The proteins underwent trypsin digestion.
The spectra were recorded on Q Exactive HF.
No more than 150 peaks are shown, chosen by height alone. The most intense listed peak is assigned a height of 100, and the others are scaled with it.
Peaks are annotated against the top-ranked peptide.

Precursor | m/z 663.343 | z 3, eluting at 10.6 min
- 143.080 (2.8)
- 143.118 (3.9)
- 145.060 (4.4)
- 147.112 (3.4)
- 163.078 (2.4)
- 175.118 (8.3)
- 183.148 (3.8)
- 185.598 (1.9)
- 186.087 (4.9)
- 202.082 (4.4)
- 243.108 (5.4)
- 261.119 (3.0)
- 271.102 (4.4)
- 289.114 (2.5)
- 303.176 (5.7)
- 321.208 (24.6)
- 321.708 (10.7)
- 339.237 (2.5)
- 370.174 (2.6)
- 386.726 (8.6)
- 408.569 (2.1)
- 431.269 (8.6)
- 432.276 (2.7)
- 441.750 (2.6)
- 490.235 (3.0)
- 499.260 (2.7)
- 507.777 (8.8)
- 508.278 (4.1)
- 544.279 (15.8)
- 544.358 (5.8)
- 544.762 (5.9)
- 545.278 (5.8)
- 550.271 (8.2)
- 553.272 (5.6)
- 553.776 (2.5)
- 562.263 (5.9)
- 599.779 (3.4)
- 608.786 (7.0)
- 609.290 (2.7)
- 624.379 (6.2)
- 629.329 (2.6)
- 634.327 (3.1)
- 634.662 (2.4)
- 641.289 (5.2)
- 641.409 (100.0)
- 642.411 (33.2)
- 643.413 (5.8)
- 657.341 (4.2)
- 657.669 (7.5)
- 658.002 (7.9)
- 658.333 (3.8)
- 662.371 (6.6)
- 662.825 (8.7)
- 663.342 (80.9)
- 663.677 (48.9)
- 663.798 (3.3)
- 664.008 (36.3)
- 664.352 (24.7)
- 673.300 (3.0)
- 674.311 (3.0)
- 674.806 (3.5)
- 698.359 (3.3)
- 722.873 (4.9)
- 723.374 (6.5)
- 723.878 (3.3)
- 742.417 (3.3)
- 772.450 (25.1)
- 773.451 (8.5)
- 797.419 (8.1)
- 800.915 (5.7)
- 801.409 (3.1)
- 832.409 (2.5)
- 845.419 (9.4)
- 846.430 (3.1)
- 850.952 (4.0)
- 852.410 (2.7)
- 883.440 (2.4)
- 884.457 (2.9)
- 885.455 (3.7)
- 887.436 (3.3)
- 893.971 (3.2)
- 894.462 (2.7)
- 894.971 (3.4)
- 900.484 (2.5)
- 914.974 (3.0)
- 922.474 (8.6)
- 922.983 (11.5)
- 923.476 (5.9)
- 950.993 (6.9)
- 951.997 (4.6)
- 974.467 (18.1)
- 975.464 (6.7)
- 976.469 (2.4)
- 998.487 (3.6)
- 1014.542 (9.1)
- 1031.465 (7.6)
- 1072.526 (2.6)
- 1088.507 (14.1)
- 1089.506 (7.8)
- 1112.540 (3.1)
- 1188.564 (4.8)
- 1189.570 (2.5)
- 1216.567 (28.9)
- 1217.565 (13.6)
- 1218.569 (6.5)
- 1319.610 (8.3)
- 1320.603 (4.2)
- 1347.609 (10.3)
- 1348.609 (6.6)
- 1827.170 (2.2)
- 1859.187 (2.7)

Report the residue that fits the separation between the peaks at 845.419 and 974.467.
Subtraction gives 129.048, which matches the residue mass of glutamate (E) (129.043).

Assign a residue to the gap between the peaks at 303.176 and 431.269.
The distance between the peaks is 128.093, which fits the residue mass of lysine (K), 128.095.

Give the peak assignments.
y1 +R at 175.118; y2 +Q at 303.176; y3 +K at 431.269; y4 +L at 544.358; y5 +P at 641.409; y5++ at 321.208; y6 +M at 772.450; y6++ at 386.726; y9 +GGQ at 1014.542; y9++ at 507.777; y13++ at 722.873; y14++ +R at 800.915; y16++ +SV at 893.971; y17++ +G at 922.474; y18++ +G at 950.993; y18+++ at 634.327; b2 +SG at 145.060; b3 +G at 202.082; b4 +S at 289.114; b6 +VR at 544.279; b8 +PG at 698.359; b9 +F at 845.419; b10 +E at 974.467; b12 +GG at 1088.507; b12++ at 544.762; b13 +Q at 1216.567; b13++ at 608.786; b14 +M at 1347.609; y5-NH3 at 624.379; y9-NH3++ at 499.260; y16-NH3++ at 885.455; b4-H2O at 271.102; b5-H2O at 370.174; b13-H2O++ at 599.779; a4 at 261.119; a13 at 1188.564; a14 at 1319.610; p-H2O+++ at 657.341; p-NH3+++ at 657.669; p+++ at 663.342; GQ internal at 186.087; GGQ internal at 243.108; PLK internal at 339.237; y5++ iso1 at 321.708; y3 iso1 at 432.276; y9++ iso1 at 508.278; b6 iso1 at 545.278; b13++ iso1 at 609.290; y18+++ iso1 at 634.662; y5 iso1 at 642.411; y5 iso2 at 643.413; p-NH3+++ iso1 at 658.002; p-NH3+++ iso2 at 658.333; p+++ iso1 at 663.677; p+++ iso2 at 664.008; y13++ iso1 at 723.374; y13++ iso2 at 723.878; y6 iso1 at 773.451; b9 iso1 at 846.430; y17++ iso1 at 922.983; b10 iso1 at 975.464; b10 iso2 at 976.469; b12 iso1 at 1089.506; a13 iso1 at 1189.570; b13 iso1 at 1217.565; b13 iso2 at 1218.569; a14 iso1 at 1320.603; b14 iso1 at 1348.609

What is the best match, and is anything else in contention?
SGGSVRPGFEGGQMPLKQR
Assignment confidence: high
Alternatives: none close